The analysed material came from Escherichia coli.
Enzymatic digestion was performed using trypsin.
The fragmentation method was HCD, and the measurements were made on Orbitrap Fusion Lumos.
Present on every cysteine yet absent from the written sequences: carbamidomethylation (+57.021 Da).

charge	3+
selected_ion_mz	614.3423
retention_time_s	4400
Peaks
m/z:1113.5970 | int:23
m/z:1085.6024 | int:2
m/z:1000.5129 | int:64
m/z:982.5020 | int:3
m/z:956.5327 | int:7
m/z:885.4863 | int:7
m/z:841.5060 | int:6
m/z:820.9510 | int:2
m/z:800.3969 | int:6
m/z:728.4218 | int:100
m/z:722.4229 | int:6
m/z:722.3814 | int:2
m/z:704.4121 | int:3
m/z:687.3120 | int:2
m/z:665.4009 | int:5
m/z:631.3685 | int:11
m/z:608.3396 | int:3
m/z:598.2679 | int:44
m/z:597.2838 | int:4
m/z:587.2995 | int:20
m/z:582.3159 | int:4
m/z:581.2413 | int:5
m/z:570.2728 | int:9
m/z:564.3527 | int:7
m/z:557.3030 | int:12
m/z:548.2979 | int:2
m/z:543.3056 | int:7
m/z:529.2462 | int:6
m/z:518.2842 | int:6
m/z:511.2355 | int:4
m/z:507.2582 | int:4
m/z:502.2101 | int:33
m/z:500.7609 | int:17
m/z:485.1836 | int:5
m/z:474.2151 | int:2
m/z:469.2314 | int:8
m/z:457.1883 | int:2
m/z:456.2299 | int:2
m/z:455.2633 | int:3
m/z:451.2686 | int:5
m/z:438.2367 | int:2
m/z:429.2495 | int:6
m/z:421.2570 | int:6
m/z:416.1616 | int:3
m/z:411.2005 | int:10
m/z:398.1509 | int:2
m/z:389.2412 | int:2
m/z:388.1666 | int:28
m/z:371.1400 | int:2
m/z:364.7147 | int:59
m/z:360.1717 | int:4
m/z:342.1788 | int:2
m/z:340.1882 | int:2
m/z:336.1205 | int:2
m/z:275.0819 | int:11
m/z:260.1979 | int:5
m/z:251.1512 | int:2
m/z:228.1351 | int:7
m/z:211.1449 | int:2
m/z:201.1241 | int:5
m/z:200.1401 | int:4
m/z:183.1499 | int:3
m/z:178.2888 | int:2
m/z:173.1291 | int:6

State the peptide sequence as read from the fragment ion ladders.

Charge 3+ and m/z 614.3423 put the neutral mass of the precursor at 1840.005 Da.

y series read C-terminus first; origin at water plus a proton (19.018):
y2 260.1979: +241.1801 = maybe K + L/I; order not shown
y3 389.2412: +129.0433 = E
y4 518.2842: +129.0430 = E
y5 631.3685: +113.0843 = L/I
y6 728.4218: +97.0533 = P
y7 841.5060: +113.0842 = L/I
y8 956.5327: +115.0267 = D
Intact peptide (MH+) less the final y ion: 884.48 = residues left unassigned

With a proton (1.007) as the starting point, the b ladder from the N-terminus reads:
b2 201.1241: +200.1168 = maybe L/I + S, or T + V; order not shown
b4 451.2686: +250.1445 = maybe H + L/I; order not shown
b5 564.3527: +113.0841 = L/I
b6 665.4009: +101.0482 = T
b7 722.4229: +57.0220 = G
b8 885.4863: +163.0634 = Y
b9 1000.5129: +115.0266 = D
b10 1113.5970: +113.0841 = L/I

From these steps alone: (200.1168 Da)(250.1445 Da)LTGYDLPLEE(241.1801 Da). Leu and Ile weigh the same, so both are written L.

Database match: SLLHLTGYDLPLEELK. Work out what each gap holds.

200.1168 Da is SL, whose residues add up to 200.116.
250.1445 Da is LH, whose residues add up to 250.143.
241.1801 Da is LK, whose residues add up to 241.179.
The whole peptide comes to 1839.998 Da, against 1840.005 measured.

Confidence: 0.99
Fragment annotation:
- y2, 260.1979
- y3, 389.2412
- y4, 518.2842
- y5, 631.3685
- y6, 728.4218
- y6^2+, 364.7147
- y7, 841.5060
- y7^2+, 421.2570
- y8, 956.5327
- y14^2+, 820.9510
- b2, 201.1241
- b4, 451.2686
- b5, 564.3527
- b6, 665.4009
- b7, 722.4229
- b8, 885.4863
- b9, 1000.5129
- b9^2+, 500.7609
- b10, 1113.5970
- b10^2+, 557.3030
- b7-18, 704.4121
- b9-18, 982.5020
- b10-18^2+, 548.2979
- a2, 173.1291
- a10, 1085.6024
- p-18^3+, 608.3396
- int LP-28, 183.1499
- int LP, 211.1449
- int LH, 251.1512
- int GYD, 336.1205
- int PLE, 340.1882
- int PLEE, 469.2314
- int PLEEL, 582.3159